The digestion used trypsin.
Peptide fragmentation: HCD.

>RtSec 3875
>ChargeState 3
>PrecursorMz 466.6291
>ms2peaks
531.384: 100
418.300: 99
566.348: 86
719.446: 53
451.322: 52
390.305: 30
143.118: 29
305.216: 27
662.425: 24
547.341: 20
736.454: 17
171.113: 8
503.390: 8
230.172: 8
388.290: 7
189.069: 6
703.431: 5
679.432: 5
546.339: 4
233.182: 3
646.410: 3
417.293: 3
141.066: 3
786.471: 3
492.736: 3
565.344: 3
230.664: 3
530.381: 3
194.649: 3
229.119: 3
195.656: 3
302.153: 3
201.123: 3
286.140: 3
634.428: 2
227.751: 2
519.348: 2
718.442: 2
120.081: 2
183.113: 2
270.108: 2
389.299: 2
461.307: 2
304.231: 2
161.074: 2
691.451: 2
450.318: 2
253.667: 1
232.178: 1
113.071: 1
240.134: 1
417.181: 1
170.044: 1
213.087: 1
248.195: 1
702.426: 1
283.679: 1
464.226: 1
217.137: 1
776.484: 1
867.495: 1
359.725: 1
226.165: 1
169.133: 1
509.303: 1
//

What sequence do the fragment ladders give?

At charge 3+, a precursor m/z of 466.6291 gives a neutral mass of 1396.865 Da.

y fragments, read from the C-terminus, starting with one water and one proton (19.018):
y1 451.322: +432.304 = K(+304.21)
y2 566.348: +115.026 = D
y3 679.432: +113.084 = L/I
y4 736.454: +57.022 = G
y5 867.495: +131.041 = M
Delta mass, final y ion to intact peptide (MH+): 530.38 = maybe L/I + L/I, after taking off the terminal +304.21

Here is the b series, read from the N-terminus and starting from a proton (1.007):
b1 418.300: +417.293 = L/I with the terminal +304.21
b2 531.384: +113.084 = L/I
b3 662.425: +131.041 = M
b4 719.446: +57.021 = G
Last b -> MH+ - H2O (whole peptide): 660.42 = residues not identified by this step

The spectrum matches [TMTpro]-IIMGLDK[TMTpro], whose calculated mass is 1396.861 Da. The ladders do not distinguish L from I.

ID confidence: 99%
What each peak is:
  451.322 y1
  226.165 y1++
  566.348 y2
  283.679 y2++
  679.432 y3
  736.454 y4
  867.495 y5
  418.300 b1
  531.384 b2
  662.425 b3
  719.446 b4
  718.442 y4-H2O
  359.725 y4-H2O++
  390.305 a1
  503.390 a2
  634.428 a3
  691.451 a4
  143.118 internal GL-CO
  161.074 internal MG-CO
  171.113 internal GL
  189.069 internal MG
  201.123 internal LD-CO
  229.119 internal LD
  286.140 internal GLD
  302.153 internal IMG
  417.181 internal MGLD
  305.216 intact tag